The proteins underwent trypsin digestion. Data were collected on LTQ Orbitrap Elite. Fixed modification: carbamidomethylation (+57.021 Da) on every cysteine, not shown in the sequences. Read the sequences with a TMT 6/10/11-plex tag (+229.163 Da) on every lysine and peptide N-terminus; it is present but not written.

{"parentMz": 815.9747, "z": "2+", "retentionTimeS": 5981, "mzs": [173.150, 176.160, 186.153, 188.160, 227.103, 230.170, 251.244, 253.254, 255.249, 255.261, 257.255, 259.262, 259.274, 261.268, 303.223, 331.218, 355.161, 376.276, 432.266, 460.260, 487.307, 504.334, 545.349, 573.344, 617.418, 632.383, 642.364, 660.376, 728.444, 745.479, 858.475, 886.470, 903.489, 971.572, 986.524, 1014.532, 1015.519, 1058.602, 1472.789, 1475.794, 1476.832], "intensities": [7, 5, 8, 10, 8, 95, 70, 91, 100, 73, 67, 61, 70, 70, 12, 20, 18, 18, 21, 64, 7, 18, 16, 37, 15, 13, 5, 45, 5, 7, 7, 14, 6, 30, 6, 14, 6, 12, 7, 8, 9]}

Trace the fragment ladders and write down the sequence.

In neutral form, the 2+ precursor at m/z 815.9747 has a mass of 1629.935 Da.

y series read C-terminus first; origin at water plus a proton (19.018):
y1 376.276: +357.258 = K(+229.16)
y2 504.334: +128.058 = Q
y3 617.418: +113.084 = L/I
y4 745.479: +128.061 = Q
y6 971.572: +226.093 = a gap (could be E + P, in either order)
y7 1058.602: +87.030 = S
Difference between MH+ and the last y ion: 572.34 = residues not identified by this step

The b ladder begins at 1.007 (a proton) and is read from the N-terminus:
b1 331.218: +330.211 = T with the terminal +229.16
b2 460.260: +129.042 = E
b3 573.344: +113.084 = L/I
b4 660.376: +87.032 = S
b6 886.470: +226.094 = a gap (could be E + P, in either order)
b7 1014.532: +128.062 = Q
How far from the last b ion to MH+ minus water? 598.40 = residues not identified by this step

Putting the steps together: TELS{226.094}QLQK. This is not a full sequence. Read L as L or I.

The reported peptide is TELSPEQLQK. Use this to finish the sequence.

The gap of 226.094 is PE, calculated 226.095.
The peptide's calculated mass is 1629.934 Da.

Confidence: confident, 99%
Ions assigned: 376.276 is y1, 504.334 is y2, 617.418 is y3, 745.479 is y4, 971.572 is y6, 1058.602 is y7, 331.218 is b1, 460.260 is b2, 573.344 is b3, 660.376 is b4, 886.470 is b6, 1014.532 is b7, 487.307 is y2-NH3, 728.444 is y4-NH3, 642.364 is b4-H2O, 303.223 is a1, 432.266 is a2, 545.349 is a3, 632.383 is a4, 858.475 is a6, 355.161 is internal PEQ, 230.170 is intact tag